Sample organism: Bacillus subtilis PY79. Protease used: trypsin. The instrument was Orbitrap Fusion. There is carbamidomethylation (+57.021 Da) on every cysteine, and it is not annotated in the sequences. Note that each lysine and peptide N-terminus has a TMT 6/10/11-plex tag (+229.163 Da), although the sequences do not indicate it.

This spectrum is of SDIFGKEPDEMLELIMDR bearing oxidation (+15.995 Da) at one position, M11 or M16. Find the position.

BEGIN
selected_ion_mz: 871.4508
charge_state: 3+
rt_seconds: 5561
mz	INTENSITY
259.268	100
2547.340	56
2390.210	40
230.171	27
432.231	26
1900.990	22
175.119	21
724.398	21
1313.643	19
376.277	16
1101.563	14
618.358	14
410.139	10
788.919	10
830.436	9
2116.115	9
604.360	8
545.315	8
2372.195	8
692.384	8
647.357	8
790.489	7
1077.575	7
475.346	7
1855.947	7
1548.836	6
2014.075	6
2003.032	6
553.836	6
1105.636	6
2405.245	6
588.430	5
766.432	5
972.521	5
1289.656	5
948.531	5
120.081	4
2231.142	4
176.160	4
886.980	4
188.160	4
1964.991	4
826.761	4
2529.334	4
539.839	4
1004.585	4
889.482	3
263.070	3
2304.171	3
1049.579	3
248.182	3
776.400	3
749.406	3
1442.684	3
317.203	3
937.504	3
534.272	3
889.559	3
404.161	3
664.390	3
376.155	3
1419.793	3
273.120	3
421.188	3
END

y5+ at 647.357, y6+ at 776.400 and y7+ at 889.482 can be matched with the modification on M11, but not with it on M16. SDIFGKEPDEM(ox)LELIMDR, modified at M11.

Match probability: 99%
Matched peaks: intact tag = 230.171 | b2+ = 432.231 | y1+ = 175.119 | b9++ = 724.398 | y11-CH4SO+ = 1313.643 | y9-CH4SO+ = 1101.563 | b7++ = 618.358 | b10++ = 788.919 | b3+ = 545.315 | b4+ = 692.384 | y5+ = 647.357 | b6++ = 553.836 | y8-CH4SO+ = 972.521 | immonium F = 120.081 | y7+ = 889.482 | y6+ = 776.400 | b5+ = 749.406 | y12-CH4SO+ = 1442.684 | b1+ = 317.203 | y4+ = 534.272 | y3-NH3+ = 404.161 | a4+ = 664.390 | y2-NH3+ = 273.120 | y3+ = 421.188